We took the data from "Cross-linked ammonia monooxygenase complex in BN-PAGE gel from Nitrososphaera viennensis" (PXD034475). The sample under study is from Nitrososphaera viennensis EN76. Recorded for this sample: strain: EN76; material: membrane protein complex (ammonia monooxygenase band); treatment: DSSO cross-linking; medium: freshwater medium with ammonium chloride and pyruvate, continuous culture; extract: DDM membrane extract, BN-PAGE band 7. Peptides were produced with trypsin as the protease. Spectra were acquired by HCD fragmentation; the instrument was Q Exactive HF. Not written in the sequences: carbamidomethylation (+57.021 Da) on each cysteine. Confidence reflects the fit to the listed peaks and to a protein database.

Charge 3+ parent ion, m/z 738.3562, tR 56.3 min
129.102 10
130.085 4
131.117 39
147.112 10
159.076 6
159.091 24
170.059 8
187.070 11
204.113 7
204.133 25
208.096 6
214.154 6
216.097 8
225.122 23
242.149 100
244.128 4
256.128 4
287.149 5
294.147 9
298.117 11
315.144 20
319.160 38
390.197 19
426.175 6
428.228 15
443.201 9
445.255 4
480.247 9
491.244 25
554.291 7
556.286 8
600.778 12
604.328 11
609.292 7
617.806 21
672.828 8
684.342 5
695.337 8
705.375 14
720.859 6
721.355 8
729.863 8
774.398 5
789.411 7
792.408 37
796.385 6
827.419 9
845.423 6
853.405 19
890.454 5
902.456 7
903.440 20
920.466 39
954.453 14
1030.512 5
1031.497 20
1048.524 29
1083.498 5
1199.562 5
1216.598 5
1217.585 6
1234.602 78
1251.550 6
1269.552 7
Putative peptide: SGVNTLTTAVGEETGTN[Deamidated]TGKM[Oxidation]K (doubtful)
Precursor neutral mass: 2212.047 Da
Labelled peaks: [(147.112, "y1"), (294.147, "y2"), (695.337, "y6"), (796.385, "y7"), (853.405, "y8"), (954.453, "y9"), (1083.498, "y10"), (1269.552, "y12"), (244.128, "b3"), (774.398, "b8"), (129.102, "y1-H2O"), (130.085, "y1-NH3"), (789.411, "y8-CH4SO"), (890.454, "y9-CH4SO"), (1251.550, "y12-H2O"), (554.291, "b6-H2O"), (827.419, "b9-H2O")]